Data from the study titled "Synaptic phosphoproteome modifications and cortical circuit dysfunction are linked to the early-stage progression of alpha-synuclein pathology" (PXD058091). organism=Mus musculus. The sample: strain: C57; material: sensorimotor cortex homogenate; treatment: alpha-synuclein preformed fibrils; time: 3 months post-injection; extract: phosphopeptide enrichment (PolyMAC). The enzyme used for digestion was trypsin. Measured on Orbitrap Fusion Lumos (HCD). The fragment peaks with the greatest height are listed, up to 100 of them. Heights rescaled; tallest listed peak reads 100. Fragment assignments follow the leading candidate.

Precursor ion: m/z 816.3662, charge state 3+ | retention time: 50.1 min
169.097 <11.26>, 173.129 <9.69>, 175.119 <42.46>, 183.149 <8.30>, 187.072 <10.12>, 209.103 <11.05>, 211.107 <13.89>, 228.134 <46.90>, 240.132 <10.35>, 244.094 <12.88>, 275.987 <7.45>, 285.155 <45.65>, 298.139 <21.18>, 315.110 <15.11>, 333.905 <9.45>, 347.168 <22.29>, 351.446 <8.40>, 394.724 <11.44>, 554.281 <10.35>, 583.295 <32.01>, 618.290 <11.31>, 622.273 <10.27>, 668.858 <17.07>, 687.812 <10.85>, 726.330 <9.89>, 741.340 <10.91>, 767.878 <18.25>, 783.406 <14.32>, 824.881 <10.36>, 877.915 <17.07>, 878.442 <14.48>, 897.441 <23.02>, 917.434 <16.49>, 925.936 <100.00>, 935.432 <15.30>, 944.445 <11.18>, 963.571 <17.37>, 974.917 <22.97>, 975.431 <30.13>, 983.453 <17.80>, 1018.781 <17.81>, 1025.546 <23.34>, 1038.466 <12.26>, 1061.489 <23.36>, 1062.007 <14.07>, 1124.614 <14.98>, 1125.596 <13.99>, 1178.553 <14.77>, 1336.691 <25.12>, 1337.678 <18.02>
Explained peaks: [(175.119, "y1+ +R"), (347.168, "y3+ +GD"), (583.295, "y5+ +HV"), (783.406, "y7+ +SI"), (897.441, "y8+ +N"), (1025.546, "y9+ +K"), (1124.614, "y10+ +V"), (1336.691, "y12+ +PD"), (668.858, "y12++"), (974.917, "y17++"), (228.134, "b2+ +VQ"), (285.155, "b3+ +G"), (925.936, "y17-H3PO4++"), (983.453, "y18-H3PO4++"), (1061.489, "y20-H3PO4++"), (211.107, "b2-NH3+"), (315.110, "int. PGC(+57.02)")]
Call: VQGVDPGC(+57.02)MS(+79.97)PDVKNSIHVGDR
Match probability: 0.99
Alternatives: none
Mods: carbamidomethylation on C8 and phosphorylation on S10; Formula: C97H160N31O37PS2; Calculated monoisotopic mass: 2446.0770 Da; Intensity explained: 53%; Cleavages seen: 11 of 21; Measured neutral mass: 2446.077 Da; Residues whose order the peaks leave open: V1-Q2, V4-D5, P6-S10, P11-D12, S16-I17, H18-V19, G20-D21